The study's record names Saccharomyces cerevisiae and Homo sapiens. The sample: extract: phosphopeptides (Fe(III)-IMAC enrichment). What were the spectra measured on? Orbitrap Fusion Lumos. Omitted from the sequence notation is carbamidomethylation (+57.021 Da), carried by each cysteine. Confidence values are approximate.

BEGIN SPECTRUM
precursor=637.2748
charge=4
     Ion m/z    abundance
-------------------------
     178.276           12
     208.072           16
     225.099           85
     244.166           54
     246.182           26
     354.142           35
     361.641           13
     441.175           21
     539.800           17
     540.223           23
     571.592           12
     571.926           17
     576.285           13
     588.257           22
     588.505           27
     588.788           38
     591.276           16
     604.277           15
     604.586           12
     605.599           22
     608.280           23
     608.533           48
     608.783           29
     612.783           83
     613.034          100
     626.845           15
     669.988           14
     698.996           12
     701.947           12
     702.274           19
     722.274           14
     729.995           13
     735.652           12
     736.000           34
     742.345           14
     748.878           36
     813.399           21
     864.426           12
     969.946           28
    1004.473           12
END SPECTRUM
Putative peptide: no confident match
Precursor neutral mass: 2545.070 Da